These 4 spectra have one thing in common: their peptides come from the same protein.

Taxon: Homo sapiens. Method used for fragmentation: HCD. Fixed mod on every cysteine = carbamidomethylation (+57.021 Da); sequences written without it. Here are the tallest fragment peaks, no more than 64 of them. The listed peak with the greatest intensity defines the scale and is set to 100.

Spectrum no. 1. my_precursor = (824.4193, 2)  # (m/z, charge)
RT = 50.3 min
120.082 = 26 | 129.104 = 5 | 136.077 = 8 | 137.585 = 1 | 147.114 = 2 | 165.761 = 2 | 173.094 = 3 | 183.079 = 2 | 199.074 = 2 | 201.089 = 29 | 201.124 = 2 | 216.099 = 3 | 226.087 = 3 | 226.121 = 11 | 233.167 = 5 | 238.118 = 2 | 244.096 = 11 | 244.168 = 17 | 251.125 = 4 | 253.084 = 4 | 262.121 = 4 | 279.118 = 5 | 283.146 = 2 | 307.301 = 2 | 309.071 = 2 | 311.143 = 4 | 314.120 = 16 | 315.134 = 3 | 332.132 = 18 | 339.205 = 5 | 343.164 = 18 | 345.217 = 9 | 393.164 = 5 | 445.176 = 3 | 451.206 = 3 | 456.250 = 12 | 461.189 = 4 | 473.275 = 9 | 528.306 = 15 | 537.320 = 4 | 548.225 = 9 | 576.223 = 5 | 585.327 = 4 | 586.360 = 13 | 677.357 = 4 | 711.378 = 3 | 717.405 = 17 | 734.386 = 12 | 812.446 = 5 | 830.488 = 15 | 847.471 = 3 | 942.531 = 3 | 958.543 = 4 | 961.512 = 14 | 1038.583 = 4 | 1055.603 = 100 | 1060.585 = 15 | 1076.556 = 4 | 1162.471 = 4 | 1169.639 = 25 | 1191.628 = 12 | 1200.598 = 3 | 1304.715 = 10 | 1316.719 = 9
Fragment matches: {"y_1": 147.114, "y_2": 244.168, "y_3": 345.217, "y_4": 473.275, "y_5": 586.360, "y_6": 717.405, "y_7": 830.488, "y_8": 958.543, "y_9": 1055.603, "y_9 2+": 528.306, "y_10": 1169.639, "y_10 2+": 585.327, "y_11": 1316.719, "b_2": 201.089, "b_3": 332.132, "y_1-H2O": 129.104, "y_4-NH3": 456.250, "y_9-NH3": 1038.583, "b_2-H2O": 183.079, "b_3-H2O": 314.120, "b_4-H2O": 461.189, "b_5-NH3": 576.223, "a_2": 173.094, "internal PQ": 226.121, "internal MF-CO": 251.125, "internal FN": 262.121, "internal MF": 279.118, "internal PQL": 339.205, "internal MFN": 393.164, "imm(F)": 120.082}
Best match: EAMFNPQLMIQTPK
Probability correct: 99%

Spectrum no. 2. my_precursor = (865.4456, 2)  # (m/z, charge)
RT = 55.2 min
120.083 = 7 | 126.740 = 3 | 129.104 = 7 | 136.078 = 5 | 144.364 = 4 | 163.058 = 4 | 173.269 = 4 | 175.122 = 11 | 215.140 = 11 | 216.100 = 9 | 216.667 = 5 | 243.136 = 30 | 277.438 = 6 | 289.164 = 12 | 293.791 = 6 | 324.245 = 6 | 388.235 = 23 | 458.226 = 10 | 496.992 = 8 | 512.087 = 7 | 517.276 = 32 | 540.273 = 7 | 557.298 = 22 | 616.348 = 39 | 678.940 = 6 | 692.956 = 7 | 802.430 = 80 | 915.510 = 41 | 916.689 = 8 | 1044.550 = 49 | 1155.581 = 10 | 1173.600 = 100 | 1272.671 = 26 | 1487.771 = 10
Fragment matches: {"y_1": 175.122, "y_3": 289.164, "y_4": 388.235, "y_5": 517.276, "y_6": 616.348, "y_7": 802.430, "y_8": 915.510, "y_9": 1044.550, "y_10": 1173.600, "y_11": 1272.671, "y_13": 1487.771, "b_2": 243.136, "b_4": 458.226, "b_5": 557.298, "y_10-H2O": 1155.581, "b_5-NH3": 540.273, "a_2": 215.140, "internal TN": 216.100}
Best match: LETNVEELWVEVGGR
Probability correct: 99%

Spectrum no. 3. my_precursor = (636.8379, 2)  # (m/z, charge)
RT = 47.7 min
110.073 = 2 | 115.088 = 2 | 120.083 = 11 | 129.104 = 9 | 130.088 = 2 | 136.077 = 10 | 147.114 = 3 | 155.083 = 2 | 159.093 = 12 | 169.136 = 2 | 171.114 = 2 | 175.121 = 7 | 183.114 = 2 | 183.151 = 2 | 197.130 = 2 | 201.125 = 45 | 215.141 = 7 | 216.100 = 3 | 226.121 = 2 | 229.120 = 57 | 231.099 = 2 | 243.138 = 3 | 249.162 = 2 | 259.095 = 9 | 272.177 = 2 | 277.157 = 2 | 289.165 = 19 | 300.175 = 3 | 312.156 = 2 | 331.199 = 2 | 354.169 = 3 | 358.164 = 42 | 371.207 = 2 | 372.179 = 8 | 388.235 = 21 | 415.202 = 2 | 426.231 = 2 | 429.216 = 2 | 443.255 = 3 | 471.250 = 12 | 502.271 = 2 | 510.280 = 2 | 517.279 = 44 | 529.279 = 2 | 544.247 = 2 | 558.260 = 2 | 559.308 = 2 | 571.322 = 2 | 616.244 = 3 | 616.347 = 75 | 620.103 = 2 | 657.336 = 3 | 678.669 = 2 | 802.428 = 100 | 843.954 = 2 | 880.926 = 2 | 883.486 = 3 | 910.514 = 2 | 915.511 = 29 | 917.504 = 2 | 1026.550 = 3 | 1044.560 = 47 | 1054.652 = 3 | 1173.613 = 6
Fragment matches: {"y_1": 175.121, "y_3": 289.165, "y_4": 388.235, "y_5": 517.279, "y_6": 616.347, "y_7": 802.428, "y_8": 915.511, "y_9": 1044.560, "y_10": 1173.613, "b_2": 229.120, "b_3": 358.164, "b_4": 471.250, "b_5": 657.336, "y_4-NH3": 371.207, "y_9-H2O": 1026.550, "a_2": 201.125, "a_4": 443.255, "internal EL-CO": 215.141, "internal EE-CO": 231.099, "internal EL": 243.138, "internal EE": 259.095, "internal LW-CO": 272.177, "internal LW": 300.175, "internal EEL-H2O": 354.169, "internal EEL": 372.179, "internal WVE": 415.202, "internal ELW": 429.216, "internal EELW": 558.260, "imm(W)": 159.093}
Best match: VEELWVEVGGR
Probability correct: 99%

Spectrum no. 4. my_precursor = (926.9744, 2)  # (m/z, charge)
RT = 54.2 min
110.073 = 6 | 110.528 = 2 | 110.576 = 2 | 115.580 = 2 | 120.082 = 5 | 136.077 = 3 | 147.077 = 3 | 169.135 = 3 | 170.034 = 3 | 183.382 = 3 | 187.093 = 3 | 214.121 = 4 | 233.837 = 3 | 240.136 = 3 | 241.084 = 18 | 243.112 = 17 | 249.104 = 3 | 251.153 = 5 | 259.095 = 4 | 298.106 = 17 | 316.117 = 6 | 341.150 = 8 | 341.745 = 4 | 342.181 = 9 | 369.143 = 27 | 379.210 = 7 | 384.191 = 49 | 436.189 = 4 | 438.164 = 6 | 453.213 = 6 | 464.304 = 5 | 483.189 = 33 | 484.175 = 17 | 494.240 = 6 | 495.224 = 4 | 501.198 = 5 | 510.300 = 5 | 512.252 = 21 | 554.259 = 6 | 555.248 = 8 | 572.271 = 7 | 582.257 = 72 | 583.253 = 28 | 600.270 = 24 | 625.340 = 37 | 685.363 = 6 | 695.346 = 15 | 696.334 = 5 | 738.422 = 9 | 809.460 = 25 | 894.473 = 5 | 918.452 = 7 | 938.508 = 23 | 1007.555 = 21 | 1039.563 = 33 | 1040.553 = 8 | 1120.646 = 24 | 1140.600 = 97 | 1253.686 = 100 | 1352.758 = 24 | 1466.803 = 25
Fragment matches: {"y_3": 384.191, "y_4": 512.252, "y_5": 625.340, "y_6": 738.422, "y_7": 809.460, "y_8": 938.508, "y_9": 1039.563, "y_10": 1140.600, "y_11": 1253.686, "y_12": 1352.758, "y_13": 1466.803, "b_2": 259.095, "b_3": 316.117, "b_5": 501.198, "b_6": 600.270, "y_4-H2O": 494.240, "y_4-NH3": 495.224, "b_2-H2O": 241.084, "b_3-H2O": 298.106, "b_4-H2O": 369.143, "b_5-H2O": 483.189, "b_5-NH3": 484.175, "b_6-H2O": 582.257, "b_7-H2O": 695.346, "b_7-NH3": 696.334, "a_6": 572.271, "internal NV": 214.121, "internal GAN": 243.112, "internal HL": 251.153, "internal GANV": 342.181, "internal LQH": 379.210, "imm(H)": 110.073}
Best match: EEGANVLTTEALLQHLD
Probability correct: 99%

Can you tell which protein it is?
Protein patched homolog 1 (PTCH1, Q13635).

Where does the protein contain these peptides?
LETNVEELWVEVGGR (121-135), VEELWVEVGGR (125-135), EAMFNPQLMIQTPK (150-163), EEGANVLTTEALLQHLD (164-180).

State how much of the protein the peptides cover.
Of the 1447 residues in the protein, the peptides cover 46, or 3%.